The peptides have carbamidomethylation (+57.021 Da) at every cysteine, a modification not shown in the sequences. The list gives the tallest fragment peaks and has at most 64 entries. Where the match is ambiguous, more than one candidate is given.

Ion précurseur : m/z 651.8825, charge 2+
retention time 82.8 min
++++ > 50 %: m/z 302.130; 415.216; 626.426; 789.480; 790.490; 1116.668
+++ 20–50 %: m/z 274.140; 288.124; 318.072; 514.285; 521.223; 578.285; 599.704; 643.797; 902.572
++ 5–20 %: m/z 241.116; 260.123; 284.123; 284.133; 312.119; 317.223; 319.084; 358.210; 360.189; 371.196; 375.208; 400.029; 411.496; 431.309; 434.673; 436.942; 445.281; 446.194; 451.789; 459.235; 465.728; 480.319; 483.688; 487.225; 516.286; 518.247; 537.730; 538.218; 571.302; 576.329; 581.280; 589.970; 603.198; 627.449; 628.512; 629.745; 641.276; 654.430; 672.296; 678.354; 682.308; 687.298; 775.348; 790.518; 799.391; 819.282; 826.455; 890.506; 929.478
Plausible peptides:
  VSDVLYPVIGLK	99%
Molecular formula: C62H103N13O17
Calculated monoisotopic mass: 1301.7595 Da
Mass error: -6.9 ppm
Matched intensity: 38%
Backbone bonds with an ion: 6 of 11
Protein: GID complex subunit 1 (gid1, O94712)
Protein positions: 207-218
Organism: Schizosaccharomyces pombe
Observed mass: 1301.750 Da
Stretches of unproven order: V1-S2, P7-I9, G10-K12
Annotated peaks:
m/z 317.223: y3
m/z 626.426: y6
m/z 789.480: y7
m/z 902.572: y8
m/z 451.789: y8++
m/z 1116.668: y10
m/z 302.130: b3
m/z 514.285: b5
m/z 284.123: b3-H2O
m/z 274.140: a3
m/z 360.189: YPV internal
m/z 415.216: SDVL internal
m/z 480.319: PVIGL internal

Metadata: organism=Schizosaccharomyces pombe 927. The sample: material: mitochondria; extract: anti-cMyc immunoprecipitate. Protease for the digest: trypsin. The instrument in this experiment was timsTOF Pro.